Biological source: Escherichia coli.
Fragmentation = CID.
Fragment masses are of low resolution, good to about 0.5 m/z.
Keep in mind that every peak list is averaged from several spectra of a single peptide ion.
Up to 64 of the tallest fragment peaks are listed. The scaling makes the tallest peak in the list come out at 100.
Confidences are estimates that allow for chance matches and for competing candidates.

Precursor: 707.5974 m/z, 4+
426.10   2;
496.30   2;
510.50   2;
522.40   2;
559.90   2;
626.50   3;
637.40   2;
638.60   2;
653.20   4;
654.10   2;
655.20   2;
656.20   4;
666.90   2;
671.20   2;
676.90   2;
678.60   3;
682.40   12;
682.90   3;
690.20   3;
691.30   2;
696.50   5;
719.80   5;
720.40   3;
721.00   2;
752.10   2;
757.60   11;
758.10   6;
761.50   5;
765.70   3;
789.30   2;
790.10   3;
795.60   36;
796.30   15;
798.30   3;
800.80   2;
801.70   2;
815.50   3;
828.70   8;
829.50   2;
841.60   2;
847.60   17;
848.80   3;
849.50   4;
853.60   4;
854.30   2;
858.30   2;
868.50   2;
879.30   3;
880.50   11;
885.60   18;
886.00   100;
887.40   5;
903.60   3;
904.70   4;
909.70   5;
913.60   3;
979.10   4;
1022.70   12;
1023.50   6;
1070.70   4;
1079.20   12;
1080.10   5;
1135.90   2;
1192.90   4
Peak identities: 671.20 b7 | 682.40 y17+++ | 757.60 y19+++ | 795.60 y20+++ | 847.60 y22+++ | 886.00 y23+++ | 979.10 y16++ | 1022.70 y17++ | 1079.20 y18++
ID: TADGVNILSNELAHTYLNMLTHEDR
How sure: near certain, 99%
Modified residues: none
Chemical formula: C120H191N35O42S
Species: Escherichia coli
Residues whose order the peaks leave open: T1-A2, G4-V5, N10-R25